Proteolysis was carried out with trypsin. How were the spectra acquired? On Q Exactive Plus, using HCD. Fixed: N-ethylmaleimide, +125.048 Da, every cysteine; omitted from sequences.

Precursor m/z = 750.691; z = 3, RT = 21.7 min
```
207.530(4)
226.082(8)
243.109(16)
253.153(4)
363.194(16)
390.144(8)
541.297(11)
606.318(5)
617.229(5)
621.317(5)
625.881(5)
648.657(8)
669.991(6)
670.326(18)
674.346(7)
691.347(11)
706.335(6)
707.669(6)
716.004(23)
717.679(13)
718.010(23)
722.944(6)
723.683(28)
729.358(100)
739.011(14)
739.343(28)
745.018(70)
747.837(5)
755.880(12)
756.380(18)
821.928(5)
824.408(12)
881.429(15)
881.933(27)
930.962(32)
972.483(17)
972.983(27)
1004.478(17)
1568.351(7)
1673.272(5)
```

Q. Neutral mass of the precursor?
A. Result 2249.051 Da; calc: (m/z − 1.00728) × 3.

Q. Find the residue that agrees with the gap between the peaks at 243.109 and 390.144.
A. The gap comes to 147.035. The residue that fits is methionine (M) with oxidation, residue mass 147.035.

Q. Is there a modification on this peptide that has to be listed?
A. Yes (oxidation on M3).

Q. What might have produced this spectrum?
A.
#1 NQM(ox)VNHYHEIKDREHQR	secure

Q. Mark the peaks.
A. 226.082 = b2-17, 243.109 = b2, 363.194 = y5^2, 390.144 = b3, 541.297 = y8^2, 669.991 = y15^3, 674.346 = y10^2, 729.358 = prec-64^3, 745.018 = prec-17^3, 755.880 = y11^2, 756.380 = y11^2+i, 824.408 = y12^2, 881.429 = y13^2, 881.933 = y13^2+i, 930.962 = y14^2, 972.483 = y15-64^2, 972.983 = y15-64^2+i, 1004.478 = y15^2